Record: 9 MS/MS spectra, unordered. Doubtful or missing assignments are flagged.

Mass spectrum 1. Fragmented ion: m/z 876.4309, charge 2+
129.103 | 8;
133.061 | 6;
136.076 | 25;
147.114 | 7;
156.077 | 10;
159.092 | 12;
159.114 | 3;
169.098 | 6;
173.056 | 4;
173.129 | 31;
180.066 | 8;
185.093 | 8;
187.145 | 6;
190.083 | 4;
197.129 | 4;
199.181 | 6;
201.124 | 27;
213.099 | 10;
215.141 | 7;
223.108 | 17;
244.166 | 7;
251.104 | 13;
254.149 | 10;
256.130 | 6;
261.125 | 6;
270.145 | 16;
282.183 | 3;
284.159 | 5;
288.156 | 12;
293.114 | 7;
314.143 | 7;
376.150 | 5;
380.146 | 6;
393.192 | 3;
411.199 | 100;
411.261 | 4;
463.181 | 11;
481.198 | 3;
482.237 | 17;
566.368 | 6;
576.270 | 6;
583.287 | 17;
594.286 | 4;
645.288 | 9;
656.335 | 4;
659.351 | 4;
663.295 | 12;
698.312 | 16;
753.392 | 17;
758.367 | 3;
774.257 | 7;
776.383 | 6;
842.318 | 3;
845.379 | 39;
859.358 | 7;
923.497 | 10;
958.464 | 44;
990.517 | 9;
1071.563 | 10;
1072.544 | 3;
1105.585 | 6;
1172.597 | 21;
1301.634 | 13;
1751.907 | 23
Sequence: SLSYETIIFDTAPTGH
Probability: 0.99
Species: Sordaria macrospora
Neutral mass: 1750.847 Da
Specificity: one end was not made by the enzyme
Peak identities: 411.199 (y4), 958.464 (y9), 845.379 (y8), 173.129 (a2), 201.124 (b2), 136.076 (Y immonium), 1172.597 (y11), 482.237 (y5), 223.108 (internal SY-CO), 583.287 (y6), 270.145 (b3-H2O), 698.312 (y7), 251.104 (internal SY), 1301.634 (y12), 288.156 (b3), 663.295 (b6-H2O), 156.077 (y1), 213.099 (y2), 293.114 (internal YE), 314.143 (y3), 215.141 (internal TI), 169.098 (internal AP), 256.130 (internal PTG), 380.146 (internal SYE), 187.145 (internal TI-CO), 197.129 (internal TI-H2O), 481.198 (internal SYET), 393.192 (y4-H2O)

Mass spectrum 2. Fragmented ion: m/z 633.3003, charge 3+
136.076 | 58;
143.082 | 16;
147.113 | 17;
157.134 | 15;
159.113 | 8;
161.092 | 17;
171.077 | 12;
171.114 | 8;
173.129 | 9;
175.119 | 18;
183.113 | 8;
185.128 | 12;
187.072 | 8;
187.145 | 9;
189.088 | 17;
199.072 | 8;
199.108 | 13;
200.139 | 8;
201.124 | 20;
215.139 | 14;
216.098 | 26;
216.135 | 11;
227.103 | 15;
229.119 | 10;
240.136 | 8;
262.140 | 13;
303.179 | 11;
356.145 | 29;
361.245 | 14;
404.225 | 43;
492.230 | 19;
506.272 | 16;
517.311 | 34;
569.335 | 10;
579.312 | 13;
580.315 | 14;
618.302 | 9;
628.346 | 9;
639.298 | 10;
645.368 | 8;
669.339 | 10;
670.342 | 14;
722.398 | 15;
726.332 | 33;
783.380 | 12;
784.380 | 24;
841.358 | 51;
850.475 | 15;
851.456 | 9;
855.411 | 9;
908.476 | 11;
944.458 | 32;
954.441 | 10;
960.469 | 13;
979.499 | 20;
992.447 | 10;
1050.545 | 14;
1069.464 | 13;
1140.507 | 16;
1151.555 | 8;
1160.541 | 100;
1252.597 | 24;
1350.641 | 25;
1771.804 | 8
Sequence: STGC(pam)KPIADIDSFTEDK
Probability: 0.70
Neutral mass: 1896.879 Da
Peak identities: 841.358 (y7), 726.332 (y6), 944.458 (b9), 1350.641 (y12), 492.230 (y4), 147.113 (y1), 161.092 (a2), 189.088 (b2), 1140.507 (y10), 262.140 (y2), 1069.464 (y9), 171.077 (b2-H2O), 639.298 (y5), 954.441 (y8), 855.411 (y15^2+)

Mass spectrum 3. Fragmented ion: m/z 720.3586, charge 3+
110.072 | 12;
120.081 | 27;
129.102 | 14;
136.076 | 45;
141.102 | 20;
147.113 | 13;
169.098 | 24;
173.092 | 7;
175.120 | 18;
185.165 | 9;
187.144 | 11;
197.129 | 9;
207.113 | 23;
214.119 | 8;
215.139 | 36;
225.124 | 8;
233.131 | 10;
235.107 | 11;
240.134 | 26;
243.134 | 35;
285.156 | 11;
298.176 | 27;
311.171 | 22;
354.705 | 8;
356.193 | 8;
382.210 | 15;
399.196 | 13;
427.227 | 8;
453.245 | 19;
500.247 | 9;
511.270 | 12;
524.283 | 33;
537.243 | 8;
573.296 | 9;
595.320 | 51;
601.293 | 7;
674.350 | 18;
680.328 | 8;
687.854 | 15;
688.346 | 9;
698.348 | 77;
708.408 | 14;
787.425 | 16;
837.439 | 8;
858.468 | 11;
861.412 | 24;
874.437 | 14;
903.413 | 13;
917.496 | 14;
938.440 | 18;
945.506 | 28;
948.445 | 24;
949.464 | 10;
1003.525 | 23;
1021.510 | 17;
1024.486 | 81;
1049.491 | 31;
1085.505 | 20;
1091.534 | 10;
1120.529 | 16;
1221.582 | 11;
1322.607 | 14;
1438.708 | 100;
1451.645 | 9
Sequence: PAAAAAAALETTATSYPTTHDK
Probability: 0.99
Species: Sordaria macrospora
Neutral mass: 2158.054 Da
Peak identities: 698.348 (y6), 595.320 (b8), 136.076 (Y immonium), 215.139 (internal LE-CO), 243.134 (internal LE), 524.283 (b7), 1049.491 (y9), 240.134 (b3), 861.412 (y7), 169.098 (b2), 948.445 (y8), 311.171 (b4), 141.102 (a2), 453.245 (b6), 1120.529 (y10), 382.210 (b5), 129.102 (y1-H2O), 708.408 (b9), 1322.607 (y12), 399.196 (y3), 147.113 (y1), 110.072 (H immonium), 285.156 (internal AAAA), 1221.582 (y11), 949.464 (b20^2+), 500.247 (y4), 214.119 (internal AAA), 837.439 (b10), 680.328 (y6-H2O), 225.124 (internal LE-H2O), 601.293 (y5), 173.092 (internal TA)

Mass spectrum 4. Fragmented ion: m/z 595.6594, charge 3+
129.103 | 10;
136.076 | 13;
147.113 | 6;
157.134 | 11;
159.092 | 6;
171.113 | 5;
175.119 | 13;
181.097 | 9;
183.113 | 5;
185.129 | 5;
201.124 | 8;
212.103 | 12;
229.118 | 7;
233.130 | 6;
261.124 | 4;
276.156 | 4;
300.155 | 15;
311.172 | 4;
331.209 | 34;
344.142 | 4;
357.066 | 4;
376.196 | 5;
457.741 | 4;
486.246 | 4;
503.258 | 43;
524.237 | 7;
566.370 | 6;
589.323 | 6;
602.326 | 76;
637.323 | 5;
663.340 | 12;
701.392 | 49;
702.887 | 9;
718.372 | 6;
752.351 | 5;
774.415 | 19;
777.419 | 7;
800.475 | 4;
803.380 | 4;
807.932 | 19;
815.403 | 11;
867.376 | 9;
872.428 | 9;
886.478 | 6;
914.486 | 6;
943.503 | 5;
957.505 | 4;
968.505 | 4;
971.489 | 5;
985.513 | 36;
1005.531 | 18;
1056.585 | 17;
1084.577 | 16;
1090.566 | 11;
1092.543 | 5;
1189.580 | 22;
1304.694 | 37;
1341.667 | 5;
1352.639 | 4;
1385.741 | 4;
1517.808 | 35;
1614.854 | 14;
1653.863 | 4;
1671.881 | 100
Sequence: no confident match
Neutral mass: 1783.956 Da

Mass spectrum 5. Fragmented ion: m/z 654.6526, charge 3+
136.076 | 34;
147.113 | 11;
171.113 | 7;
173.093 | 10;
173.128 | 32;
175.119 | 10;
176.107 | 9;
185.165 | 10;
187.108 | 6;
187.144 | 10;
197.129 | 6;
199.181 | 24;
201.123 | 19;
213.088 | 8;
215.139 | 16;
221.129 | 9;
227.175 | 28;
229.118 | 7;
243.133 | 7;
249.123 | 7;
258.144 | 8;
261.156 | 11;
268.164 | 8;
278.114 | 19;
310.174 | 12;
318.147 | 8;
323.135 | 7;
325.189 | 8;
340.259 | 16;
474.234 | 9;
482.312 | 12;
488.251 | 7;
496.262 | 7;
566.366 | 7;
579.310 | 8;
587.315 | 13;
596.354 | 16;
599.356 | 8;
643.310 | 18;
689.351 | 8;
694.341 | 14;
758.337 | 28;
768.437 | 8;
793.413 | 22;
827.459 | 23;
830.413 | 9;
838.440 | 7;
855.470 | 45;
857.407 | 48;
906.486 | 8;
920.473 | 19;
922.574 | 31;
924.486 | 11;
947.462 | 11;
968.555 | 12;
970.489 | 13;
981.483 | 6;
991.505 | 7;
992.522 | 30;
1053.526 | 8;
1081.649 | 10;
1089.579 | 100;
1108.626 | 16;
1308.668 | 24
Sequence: FTSVAVEEQ(deam)IVDSM(ox)VYK
Probability: 0.65
Could also be: FTSVAVEEQIVDSM(ox)VYK at M+1, probability 0.20
Species: Sordaria macrospora
Neutral mass: 1960.936 Da
Peak identities, assuming the first: 857.407 (y7), 136.076 (Y immonium), 758.337 (y6), 793.413 (y7-CH4SO), 643.310 (y5), 694.341 (y6-CH4SO), 587.315 (b6-H2O), 970.489 (y8), 310.174 (y2), 147.113 (y1), 221.129 (a2), 906.486 (y8-CH4SO), 318.147 (b3-H2O), 258.144 (internal SVA), 579.310 (y5-CH4SO), 249.123 (b2), 488.251 (b5-H2O)

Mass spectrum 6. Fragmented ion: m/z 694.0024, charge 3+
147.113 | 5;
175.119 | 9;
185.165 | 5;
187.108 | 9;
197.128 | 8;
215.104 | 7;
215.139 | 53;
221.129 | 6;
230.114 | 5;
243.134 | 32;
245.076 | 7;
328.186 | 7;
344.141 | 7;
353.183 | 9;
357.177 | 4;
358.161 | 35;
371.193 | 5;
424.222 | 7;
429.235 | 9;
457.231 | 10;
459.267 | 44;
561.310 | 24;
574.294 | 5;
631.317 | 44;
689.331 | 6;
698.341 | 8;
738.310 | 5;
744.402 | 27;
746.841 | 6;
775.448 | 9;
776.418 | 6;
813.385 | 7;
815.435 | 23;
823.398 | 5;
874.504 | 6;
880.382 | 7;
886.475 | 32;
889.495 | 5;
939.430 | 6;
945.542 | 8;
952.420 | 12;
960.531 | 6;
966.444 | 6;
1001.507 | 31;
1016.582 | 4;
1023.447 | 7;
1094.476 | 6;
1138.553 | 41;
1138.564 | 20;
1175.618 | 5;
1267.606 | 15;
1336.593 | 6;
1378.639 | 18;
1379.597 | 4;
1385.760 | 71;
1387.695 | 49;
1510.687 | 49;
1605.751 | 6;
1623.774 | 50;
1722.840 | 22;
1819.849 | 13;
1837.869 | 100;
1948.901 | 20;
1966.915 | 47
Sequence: IEDVIDQEHDAALGN(deam)GGLGR
Probability: 0.99
Species: Sordaria macrospora
Neutral mass: 2078.985 Da
Peak identities: 1837.869 (y18), 215.139 (a2), 1623.774 (y16), 1510.687 (y15), 1966.915 (y19), 459.267 (y5), 631.317 (y7), 358.161 (b3), 886.475 (y10), 243.134 (b2), 1001.507 (y11), 744.402 (y8), 815.435 (y9), 1722.840 (y17), 1948.901 (y19-H2O), 1138.564 (y12), 1378.639 (y14-NH3), 1267.606 (y13), 1819.849 (y18-H2O), 457.231 (b4), 175.119 (y1), 429.235 (a4), 187.108 (internal DV-CO), 698.341 (y14^2+), 328.186 (internal DVI), 215.104 (internal DV), 245.076 (internal ED), 1336.593 (b12), 1605.751 (y16-H2O), 689.331 (y14-H2O^2+), 746.841 (y15-H2O^2+), 574.294 (y6), 371.193 (internal DAAL), 357.177 (internal IDQ)

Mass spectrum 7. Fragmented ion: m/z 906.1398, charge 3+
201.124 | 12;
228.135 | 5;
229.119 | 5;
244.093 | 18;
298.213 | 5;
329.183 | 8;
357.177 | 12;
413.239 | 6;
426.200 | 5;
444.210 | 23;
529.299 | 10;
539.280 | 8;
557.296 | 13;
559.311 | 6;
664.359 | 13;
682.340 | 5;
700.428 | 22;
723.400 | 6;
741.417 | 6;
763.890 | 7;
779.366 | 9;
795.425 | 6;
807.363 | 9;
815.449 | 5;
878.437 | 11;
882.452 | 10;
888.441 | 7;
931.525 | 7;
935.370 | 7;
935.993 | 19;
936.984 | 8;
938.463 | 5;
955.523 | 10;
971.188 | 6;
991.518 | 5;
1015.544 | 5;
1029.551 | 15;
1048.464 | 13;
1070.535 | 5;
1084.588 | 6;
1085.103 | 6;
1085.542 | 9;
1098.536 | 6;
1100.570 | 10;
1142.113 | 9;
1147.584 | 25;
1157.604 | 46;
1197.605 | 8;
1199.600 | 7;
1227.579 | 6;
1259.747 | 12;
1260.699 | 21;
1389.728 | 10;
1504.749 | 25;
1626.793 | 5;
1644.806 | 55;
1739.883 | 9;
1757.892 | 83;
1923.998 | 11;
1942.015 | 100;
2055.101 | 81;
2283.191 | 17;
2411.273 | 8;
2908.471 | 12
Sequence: SLQDIIAILGM(cam)DELSEADKLTVER
Probability: 0.35
Neutral mass: 2715.398 Da
Peak identities: 1157.604 (b21^2+), 1504.749 (y13), 1147.584 (y10), 444.210 (b4), 1260.699 (y11), 557.296 (b5), 357.177 (internal LQD), 201.124 (b2), 1389.728 (y12), 529.299 (a5), 329.183 (b3), 539.280 (b5-H2O), 931.525 (y8), 741.417 (b7), 413.239 (internal DIIA), 723.400 (b7-H2O), 298.213 (internal IIA), 426.200 (b4-H2O)

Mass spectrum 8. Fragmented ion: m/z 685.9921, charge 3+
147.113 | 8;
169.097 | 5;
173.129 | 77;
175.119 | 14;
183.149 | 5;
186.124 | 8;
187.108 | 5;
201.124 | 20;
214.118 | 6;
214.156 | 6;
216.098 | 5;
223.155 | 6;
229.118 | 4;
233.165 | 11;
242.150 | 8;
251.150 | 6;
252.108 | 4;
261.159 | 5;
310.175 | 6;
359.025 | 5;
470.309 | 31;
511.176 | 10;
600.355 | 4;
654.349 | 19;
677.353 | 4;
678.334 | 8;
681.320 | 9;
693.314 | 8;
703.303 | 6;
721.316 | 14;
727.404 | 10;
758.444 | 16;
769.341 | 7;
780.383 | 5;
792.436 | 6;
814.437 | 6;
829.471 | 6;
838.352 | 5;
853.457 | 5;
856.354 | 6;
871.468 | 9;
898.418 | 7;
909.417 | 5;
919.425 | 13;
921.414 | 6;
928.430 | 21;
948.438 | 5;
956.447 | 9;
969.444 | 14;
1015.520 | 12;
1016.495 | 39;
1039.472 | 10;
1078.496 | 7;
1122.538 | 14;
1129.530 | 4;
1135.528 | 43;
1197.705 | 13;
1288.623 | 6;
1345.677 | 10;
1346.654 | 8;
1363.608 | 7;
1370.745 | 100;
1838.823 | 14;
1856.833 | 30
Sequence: TVEEDHPIPEEVD(cam)QAYK
Probability: 0.70
Neutral mass: 2054.954 Da
Peak identities: 173.129 (a2), 1135.528 (y9), 928.430 (y15^2+), 201.124 (b2), 1838.823 (y15-NH3), 969.444 (y16-NH3^2+), 919.425 (y15-H2O^2+), 511.176 (internal EEDH), 1345.677 (y11), 681.320 (y5), 147.113 (y1), 921.414 (b8), 310.175 (y2), 909.417 (y7), 780.383 (y6), 1129.530 (b10-H2O)

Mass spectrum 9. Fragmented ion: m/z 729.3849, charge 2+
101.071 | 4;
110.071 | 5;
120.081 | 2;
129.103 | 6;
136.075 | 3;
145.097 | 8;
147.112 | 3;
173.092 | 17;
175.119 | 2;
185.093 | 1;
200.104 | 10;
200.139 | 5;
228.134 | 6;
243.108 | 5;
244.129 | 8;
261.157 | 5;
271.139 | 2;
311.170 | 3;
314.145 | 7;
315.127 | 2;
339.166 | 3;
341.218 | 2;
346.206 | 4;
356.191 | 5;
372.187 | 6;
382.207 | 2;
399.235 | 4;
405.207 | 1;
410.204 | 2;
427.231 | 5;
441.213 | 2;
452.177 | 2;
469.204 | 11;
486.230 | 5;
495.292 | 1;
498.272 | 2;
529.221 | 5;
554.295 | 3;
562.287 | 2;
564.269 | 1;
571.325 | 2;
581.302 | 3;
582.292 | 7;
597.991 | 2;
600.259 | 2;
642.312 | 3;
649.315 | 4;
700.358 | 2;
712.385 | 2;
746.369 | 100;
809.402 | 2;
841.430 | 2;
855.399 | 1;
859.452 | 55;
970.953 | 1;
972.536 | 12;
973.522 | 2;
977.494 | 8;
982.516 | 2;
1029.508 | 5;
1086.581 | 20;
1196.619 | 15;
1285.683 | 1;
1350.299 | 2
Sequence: TAAQNIIPSS(fo)TGAAK
Probability: 0.60
Could also be: TAAQNIIPSST(fo)GAAK, probability 0.20; TAAQNIIPS(fo)STGAAK, probability 0.05
Species: Sordaria macrospora
Neutral mass: 1456.755 Da
Peak identities, assuming the first: 746.369 (y8), 859.452 (y9), 1086.581 (y11), 173.092 (b2), 1196.619 (y12-H2O), 972.536 (y10), 469.204 (b5-NH3), 200.104 (internal AQ), 244.129 (b3), 145.097 (a2), 582.292 (b6-NH3), 314.145 (internal AQN), 372.187 (b4), 129.103 (y1-H2O), 228.134 (internal NI), 529.221 (internal PSS(fo)TGA), 486.230 (b5), 427.231 (internal AQNI), 200.139 (y2-H2O), 243.108 (internal QN), 356.191 (internal QNI), 649.315 (y7), 346.206 (y4), 101.071 (Q immonium), 147.112 (y1), 581.302 (b6-H2O), 562.287 (y6), 271.139 (internal AAQ), 341.218 (internal NII), 185.093 (internal PS), 1285.683 (y13)

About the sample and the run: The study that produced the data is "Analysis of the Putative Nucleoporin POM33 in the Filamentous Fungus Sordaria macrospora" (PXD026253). The sample under study is from Sordaria macrospora. Mycelium grown 3 d in liquid BMM; anti-TagRFP-T immunoprecipitation on Protein G Dynabeads; SDS-PAGE, lanes cut into 4 pieces, tryptic in-gel digestion, C18 StageTips; nanoLC C18 94 min gradient, Q Exactive HF, top10 HCD DDA; MaxQuant LFQ. Enzyme: trypsin. Spectra from Q Exactive HF. Fragment peaks have been charge-reduced to 1+ wherever their charge could be determined.